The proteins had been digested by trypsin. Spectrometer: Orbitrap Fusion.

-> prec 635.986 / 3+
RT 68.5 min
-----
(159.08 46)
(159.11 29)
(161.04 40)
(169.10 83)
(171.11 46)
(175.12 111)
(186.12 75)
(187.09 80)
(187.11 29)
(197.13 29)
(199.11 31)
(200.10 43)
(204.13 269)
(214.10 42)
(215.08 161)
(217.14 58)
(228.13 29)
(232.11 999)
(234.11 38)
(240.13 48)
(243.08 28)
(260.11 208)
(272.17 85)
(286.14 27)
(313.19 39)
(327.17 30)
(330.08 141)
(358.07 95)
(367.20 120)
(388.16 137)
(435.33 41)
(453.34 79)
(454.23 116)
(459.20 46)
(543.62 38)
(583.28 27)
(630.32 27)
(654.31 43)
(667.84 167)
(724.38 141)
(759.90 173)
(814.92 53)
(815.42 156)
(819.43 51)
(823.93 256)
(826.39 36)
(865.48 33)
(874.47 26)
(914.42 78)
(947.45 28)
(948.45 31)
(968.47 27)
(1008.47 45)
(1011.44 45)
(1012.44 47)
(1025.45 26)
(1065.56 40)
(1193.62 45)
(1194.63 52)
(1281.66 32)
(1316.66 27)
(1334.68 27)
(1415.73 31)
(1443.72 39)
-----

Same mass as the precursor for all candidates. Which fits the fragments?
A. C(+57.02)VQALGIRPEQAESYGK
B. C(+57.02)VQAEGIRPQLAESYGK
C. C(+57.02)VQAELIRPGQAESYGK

C(+57.02)VQALGIRPEQAESYGK, candidate A. Matched b and y ions: 13 for A, 11 for B and 11 for C.

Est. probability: 99%
Assigned peaks:
204.13 y2 +GK
367.20 y3 +Y
454.23 y4 +S
654.31 y6 +AE
1008.47 y9 +PEQ
1334.68 y12 +GIR
667.84 y12++
724.38 y13++ +L
759.90 y14++ +A
823.93 y15++ +Q
260.11 b2 +C(+57.02)V
388.16 b3 +Q
459.20 b4 +A
186.12 y2-H2O
187.11 y2-NH3
1316.66 y12-H2O
814.92 y15-H2O++
815.42 y15-NH3++
232.11 a2
171.11 int(LG)
200.10 int(QA)
228.13 int(VQ)
313.19 int(QAL)